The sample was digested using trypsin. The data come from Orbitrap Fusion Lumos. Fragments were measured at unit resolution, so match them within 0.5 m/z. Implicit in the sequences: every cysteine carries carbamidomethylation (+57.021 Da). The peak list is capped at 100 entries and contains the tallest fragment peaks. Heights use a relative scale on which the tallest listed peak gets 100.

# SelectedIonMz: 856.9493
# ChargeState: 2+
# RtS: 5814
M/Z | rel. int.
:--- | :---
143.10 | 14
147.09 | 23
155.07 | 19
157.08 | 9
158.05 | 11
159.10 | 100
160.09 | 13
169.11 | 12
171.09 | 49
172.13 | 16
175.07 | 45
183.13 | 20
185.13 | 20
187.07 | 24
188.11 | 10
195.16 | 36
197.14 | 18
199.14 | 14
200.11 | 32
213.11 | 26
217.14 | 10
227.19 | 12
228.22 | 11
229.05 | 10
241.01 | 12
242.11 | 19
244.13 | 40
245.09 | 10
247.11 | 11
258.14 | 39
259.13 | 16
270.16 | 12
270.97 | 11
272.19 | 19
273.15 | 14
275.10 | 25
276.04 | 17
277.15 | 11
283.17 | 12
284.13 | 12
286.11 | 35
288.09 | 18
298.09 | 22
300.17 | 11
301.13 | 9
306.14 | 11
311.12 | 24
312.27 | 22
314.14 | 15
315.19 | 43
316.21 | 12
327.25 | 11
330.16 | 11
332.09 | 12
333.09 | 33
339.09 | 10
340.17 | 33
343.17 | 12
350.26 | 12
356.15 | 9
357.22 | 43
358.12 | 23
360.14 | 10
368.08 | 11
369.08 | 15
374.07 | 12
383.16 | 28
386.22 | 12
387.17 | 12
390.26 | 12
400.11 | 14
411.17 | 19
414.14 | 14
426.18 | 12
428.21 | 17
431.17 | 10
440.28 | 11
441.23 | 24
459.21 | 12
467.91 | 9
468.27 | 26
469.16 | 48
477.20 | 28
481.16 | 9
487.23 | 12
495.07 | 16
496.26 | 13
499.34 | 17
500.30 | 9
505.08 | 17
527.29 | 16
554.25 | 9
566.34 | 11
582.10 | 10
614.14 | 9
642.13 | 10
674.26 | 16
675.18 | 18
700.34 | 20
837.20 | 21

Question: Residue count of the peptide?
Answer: 15 residues in total.

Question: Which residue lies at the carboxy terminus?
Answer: Lysine, i.e. K.

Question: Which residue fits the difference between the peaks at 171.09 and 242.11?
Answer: Observed difference: 71.02. Matching residue: alanine (A). Residue mass: 71.04.

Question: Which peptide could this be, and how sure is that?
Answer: LGADAVIVHHGYFWK
Confidence: high, 99%
Close rivals: none close

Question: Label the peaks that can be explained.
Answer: imm W (159.10) | b(2) (171.09) | y(2)-H2O (315.19) | b(4) (357.22) | y(2) (333.09) | y(1) (147.09) | y(5) (700.34) | b(3) (242.11) | b(5) (428.21) | b(6) (527.29) | a(2) (143.10) | b(4)-H2O (339.09)

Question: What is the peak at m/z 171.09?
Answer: That's b(2) at m/z 171.09, in other words the first 2 residues (LG), charge 1+.

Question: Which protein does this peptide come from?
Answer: GTP cyclohydrolase 1 type 2 homolog (ybgI, P0AFP8), residues 55 to 69.

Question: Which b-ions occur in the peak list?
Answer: b2, b3, b4, b5 and b6.

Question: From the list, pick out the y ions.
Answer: y1, y2 and y5.